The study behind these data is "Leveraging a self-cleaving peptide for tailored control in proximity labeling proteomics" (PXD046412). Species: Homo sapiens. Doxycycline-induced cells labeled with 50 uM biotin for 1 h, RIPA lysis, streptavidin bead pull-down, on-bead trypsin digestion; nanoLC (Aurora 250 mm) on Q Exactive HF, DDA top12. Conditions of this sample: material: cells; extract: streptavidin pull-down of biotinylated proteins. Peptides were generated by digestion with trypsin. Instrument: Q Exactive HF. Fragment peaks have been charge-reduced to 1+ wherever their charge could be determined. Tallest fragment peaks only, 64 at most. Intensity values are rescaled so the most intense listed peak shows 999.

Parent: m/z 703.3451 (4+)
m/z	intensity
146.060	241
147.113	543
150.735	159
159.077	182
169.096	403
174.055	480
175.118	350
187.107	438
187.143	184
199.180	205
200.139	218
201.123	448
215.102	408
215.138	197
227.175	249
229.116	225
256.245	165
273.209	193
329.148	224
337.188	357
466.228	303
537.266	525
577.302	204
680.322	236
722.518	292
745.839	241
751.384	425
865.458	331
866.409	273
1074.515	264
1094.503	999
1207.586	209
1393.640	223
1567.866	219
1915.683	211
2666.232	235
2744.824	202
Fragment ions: y1 at 147.113 | y2 at 337.188 | y2(2+) at 169.096 | y3 at 466.228 | y4 at 537.266 | y6 at 751.384 | y14(2+) at 745.839 | b2 at 215.102 | b10 at 1094.503 | b11 at 1207.586 | y13-NH3(2+) at 680.322 | a2 at 187.107 | TI-CO internal at 187.143 | LI-CO internal at 199.180 | TV internal at 201.123 | TI internal at 215.138 | LI internal at 227.175
Peptide matches:
1. VDTVNHLADELINSGHSDAATIAEW[+3.9949]K	tentative
Precursor neutral mass: 2809.351 Da